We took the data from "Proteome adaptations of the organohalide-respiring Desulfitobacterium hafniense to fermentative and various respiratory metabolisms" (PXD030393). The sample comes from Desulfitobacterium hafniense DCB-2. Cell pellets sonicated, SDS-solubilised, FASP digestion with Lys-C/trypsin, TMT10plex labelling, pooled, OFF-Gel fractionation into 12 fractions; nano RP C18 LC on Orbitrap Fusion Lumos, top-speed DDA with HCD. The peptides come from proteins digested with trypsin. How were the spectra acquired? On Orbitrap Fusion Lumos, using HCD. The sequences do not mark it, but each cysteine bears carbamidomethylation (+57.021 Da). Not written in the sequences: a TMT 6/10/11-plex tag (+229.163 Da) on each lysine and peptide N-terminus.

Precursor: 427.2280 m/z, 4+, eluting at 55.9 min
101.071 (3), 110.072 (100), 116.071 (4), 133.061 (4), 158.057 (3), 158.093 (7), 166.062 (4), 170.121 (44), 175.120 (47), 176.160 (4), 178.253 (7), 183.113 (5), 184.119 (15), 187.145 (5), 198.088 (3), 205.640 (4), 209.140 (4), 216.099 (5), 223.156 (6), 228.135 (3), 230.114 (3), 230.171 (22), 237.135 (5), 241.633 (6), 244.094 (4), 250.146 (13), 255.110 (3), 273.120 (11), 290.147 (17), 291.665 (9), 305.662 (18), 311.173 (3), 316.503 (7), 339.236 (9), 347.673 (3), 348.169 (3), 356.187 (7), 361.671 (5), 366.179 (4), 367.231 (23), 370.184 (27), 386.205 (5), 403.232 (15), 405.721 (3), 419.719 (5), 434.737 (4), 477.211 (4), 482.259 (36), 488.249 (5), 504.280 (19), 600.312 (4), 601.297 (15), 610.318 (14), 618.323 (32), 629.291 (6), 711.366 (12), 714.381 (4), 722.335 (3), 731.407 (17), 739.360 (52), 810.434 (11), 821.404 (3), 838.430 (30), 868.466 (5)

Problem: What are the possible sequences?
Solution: HDQEVHLNTLDR (99%)

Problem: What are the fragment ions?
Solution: immonium Q = 101.071, immonium H = 110.072, y1-NH3 = 158.093, y1 = 175.120, b1++ = 184.119, internal NT-H2O = 198.088, internal VH-CO = 209.140, internal NT = 216.099, internal LN = 228.135, whole tag = 230.171, internal VH = 237.135, b2++ = 241.633, internal DQ = 244.094, y2-NH3 = 273.120, y2 = 290.147, b3++ = 305.662, a1 = 339.236, internal EVH-H2O = 348.169, b4-NH3++ = 361.671, internal EVH = 366.179, b1 = 367.231, b4++ = 370.184, y3-NH3 = 386.205, y3 = 403.232, b5++ = 419.719, y7++ = 434.737, b2 = 482.259, b6++ = 488.249, y4 = 504.280, y5-H2O = 600.312, y5-NH3 = 601.297, b3 = 610.318, y5 = 618.323, a4 = 711.366, y6-NH3 = 714.381, b4-NH3 = 722.335, y6 = 731.407, b4 = 739.360, a5 = 810.434, b5-NH3 = 821.404, b5 = 838.430, y7 = 868.466

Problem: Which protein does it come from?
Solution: histidine kinase (Dhaf_2939, B8FYN9), residues 319 to 330.

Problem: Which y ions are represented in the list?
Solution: y1, y2, y3, y4, y5, y6 and y7.